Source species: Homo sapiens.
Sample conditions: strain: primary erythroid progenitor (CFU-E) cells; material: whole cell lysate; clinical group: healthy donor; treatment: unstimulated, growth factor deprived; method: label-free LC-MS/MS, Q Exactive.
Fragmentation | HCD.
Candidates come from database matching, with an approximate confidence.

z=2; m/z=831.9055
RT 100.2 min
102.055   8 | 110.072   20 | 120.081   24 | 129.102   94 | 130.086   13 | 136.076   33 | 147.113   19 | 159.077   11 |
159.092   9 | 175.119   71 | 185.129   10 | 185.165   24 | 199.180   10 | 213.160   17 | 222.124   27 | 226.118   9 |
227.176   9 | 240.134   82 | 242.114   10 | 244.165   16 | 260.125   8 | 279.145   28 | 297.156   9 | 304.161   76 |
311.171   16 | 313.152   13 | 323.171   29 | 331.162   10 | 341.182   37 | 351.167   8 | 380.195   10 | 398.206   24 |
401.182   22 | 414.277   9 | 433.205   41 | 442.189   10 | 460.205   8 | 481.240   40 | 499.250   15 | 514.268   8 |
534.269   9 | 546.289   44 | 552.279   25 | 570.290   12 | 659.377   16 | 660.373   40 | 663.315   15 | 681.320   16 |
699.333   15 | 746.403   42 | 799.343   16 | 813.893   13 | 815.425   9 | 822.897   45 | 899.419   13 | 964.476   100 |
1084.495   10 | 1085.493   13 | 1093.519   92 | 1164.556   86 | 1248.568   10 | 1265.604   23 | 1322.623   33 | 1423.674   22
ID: [Gln->pyro-Glu]-QKTGTAEMSSILEER
Certainty: confident, 99%
Modifications: cyclisation to pyroglutamate on the N-terminus
Elemental formula: C68H115N19O27S
Matched intensity: 67%
Taxon: Homo sapiens
Neutral mass: 1661.796 Da
Peak assignments: 102.055 (immonium E), 159.077 (int TG), 175.119 (y1), 199.180 (int IL-CO), 222.124 (b2-H2O), 227.176 (int IL), 240.134 (b2), 242.114 (int TGT-H2O), 260.125 (int TGT), 304.161 (y2), 323.171 (b3-H2O), 331.162 (int TGTA), 341.182 (b3), 380.195 (b4-H2O), 398.206 (b4), 433.205 (y3), 481.240 (b5-H2O), 499.250 (b5), 546.289 (y4), 552.279 (b6-H2O), 570.290 (b6), 659.377 (y5), 681.320 (b7-H2O), 699.333 (b7), 746.403 (y6), 815.425 (y7-H2O), 822.897 (prec-H2O^2), 964.476 (y8), 1093.519 (y9), 1164.556 (y10), 1248.568 (y11-NH3), 1265.604 (y11), 1322.623 (y12), 1423.674 (y13)